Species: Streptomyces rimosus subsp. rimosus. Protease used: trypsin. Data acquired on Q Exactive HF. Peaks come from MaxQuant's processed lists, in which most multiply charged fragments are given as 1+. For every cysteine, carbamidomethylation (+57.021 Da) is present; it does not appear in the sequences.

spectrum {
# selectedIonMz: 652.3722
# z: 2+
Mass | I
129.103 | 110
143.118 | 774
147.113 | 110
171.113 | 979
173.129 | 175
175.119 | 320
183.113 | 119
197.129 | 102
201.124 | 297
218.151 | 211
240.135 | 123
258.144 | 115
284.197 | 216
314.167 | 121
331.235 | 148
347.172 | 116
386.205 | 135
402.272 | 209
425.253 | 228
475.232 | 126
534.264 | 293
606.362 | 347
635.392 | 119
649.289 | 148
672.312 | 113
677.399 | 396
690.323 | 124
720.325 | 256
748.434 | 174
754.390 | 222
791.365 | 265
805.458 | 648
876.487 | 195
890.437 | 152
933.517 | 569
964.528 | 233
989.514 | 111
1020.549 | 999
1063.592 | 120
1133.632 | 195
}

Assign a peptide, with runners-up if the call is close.
AVISGAGAAGFAIAK
How sure: 99%

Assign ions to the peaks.
129.103 [y1-H2O], 143.118 [a2], 147.113 [y1], 171.113 [b2], 201.124 [y2-NH3], 218.151 [y2], 240.135 [internal ISG-H2O], 258.144 [internal ISG], 284.197 [b3], 331.235 [y3], 347.172 [internal AAGF], 402.272 [y4], 606.362 [y6], 677.399 [y7], 748.434 [y8], 805.458 [y9], 933.517 [y11], 1020.549 [y12], 1133.632 [y13]

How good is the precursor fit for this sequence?
Taking 652.3721 as the calculated m/z, the error equals +0.2 ppm.

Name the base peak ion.
The ion y12 gives the peak at m/z 1020.549; it corresponds to the last 12 residues (SGAGAAGFAIAK), charge 1+.